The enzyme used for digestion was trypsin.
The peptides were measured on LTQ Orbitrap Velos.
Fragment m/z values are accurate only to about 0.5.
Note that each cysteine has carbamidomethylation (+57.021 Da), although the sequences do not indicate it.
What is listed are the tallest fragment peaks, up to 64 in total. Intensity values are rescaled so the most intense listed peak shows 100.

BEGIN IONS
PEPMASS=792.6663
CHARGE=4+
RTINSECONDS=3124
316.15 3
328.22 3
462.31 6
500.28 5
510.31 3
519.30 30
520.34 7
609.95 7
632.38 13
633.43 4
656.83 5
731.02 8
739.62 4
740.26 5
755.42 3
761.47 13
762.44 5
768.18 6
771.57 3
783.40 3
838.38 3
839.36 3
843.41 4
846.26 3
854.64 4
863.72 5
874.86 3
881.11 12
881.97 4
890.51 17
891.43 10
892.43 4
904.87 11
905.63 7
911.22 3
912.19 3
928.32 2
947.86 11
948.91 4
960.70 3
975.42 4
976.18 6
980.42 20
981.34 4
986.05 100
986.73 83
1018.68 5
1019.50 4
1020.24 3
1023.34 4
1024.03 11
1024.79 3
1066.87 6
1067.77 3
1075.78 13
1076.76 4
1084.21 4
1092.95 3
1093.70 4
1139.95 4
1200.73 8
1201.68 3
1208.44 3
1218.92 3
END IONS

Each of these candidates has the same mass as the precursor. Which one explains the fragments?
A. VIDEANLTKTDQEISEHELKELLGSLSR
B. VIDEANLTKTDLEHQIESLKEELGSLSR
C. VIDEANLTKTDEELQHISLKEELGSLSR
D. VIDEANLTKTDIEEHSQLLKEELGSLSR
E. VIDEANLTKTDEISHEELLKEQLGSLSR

Answer B: VIDEANLTKTDLEHQIESLKEELGSLSR. Matched ions (b and y): 16 for A, 28 for B, 23 for C, 23 for D and 19 for E.

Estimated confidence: 99%
Matched peaks:
  328.22 b3
  462.31 y4
  519.30 y5
  520.34 y5 M+1
  632.38 y6
  633.43 y6 M+1
  755.42 b7
  761.47 y7
  762.44 y7 M+1
  881.11 y23+++
  890.51 y8
  891.43 y8 M+1
  904.87 y24+++
  947.86 y25+++
  986.05 y26+++
  1018.68 y9
  1019.50 y9 M+1
  1075.78 b19++
  1200.73 b11 or y11-H2O